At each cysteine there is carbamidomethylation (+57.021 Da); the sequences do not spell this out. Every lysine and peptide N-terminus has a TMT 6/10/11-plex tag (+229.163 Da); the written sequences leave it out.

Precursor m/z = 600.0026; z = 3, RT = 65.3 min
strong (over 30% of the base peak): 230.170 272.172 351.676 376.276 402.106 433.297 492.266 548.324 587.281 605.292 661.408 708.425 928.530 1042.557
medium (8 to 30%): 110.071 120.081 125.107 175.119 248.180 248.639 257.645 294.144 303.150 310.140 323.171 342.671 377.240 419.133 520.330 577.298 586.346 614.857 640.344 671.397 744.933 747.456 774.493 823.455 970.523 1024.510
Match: QCSPPPQLLN[Deamidated]GK - 99%
Modified residues: deamidation on N10 | Chemical formula: C73[13C]8H134N18[15N]2O23S | Calculated mass: 1796.9861 Da | Matched intensity: 35% | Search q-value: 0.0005 | From protein: Sushi domain-containing protein (CFH, A0ABI7ZF47)
Annotation:
y(3) 548.324
cleaved tag 230.170
b(3) 605.292
y(2) 433.297
y(4) 661.408
y(1) 376.276
b(3)-H2O 587.281
b(7) 1024.510
y(5) 774.493
a(3) 577.298
int PPQ 323.171

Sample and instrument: The material is from Felis catus. Conditions of this sample: material: kidney medulla. The protease used was trypsin. Data were collected on Orbitrap Fusion Lumos.